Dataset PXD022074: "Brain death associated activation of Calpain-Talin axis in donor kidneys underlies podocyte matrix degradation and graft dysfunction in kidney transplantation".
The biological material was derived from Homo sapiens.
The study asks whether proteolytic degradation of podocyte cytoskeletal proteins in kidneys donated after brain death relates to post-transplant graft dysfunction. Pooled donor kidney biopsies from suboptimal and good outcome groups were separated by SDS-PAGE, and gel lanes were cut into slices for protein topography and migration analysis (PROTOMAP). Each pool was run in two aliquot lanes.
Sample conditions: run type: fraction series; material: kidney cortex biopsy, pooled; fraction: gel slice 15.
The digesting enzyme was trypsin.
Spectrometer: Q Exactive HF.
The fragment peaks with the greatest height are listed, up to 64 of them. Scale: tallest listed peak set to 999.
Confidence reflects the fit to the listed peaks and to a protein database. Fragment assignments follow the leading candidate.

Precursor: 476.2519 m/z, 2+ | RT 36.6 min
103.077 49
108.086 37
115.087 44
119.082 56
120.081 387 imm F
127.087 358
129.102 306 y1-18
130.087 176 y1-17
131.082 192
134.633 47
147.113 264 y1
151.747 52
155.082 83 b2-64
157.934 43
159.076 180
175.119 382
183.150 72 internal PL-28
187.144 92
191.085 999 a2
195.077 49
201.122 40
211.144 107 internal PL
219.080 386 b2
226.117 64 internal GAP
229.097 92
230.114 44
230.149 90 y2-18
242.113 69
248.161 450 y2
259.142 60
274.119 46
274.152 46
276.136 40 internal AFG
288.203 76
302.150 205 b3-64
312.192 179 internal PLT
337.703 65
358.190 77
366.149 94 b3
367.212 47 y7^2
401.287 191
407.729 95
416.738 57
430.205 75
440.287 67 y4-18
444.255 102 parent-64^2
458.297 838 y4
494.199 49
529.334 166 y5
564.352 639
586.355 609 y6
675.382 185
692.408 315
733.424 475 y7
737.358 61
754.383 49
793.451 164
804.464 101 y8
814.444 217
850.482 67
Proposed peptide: M[+15.9949]AFGAPLTK 99%
Modified residues: oxidation on M1
Chemical formula: C43H70N10O12S
Error: -0.3 ppm
Explained intensity: 59%
Bonds covered: 7 of 8
Taxon: Homo sapiens
Observed mass: 950.489 Da
Order not fixed by the main ion series: P6-L7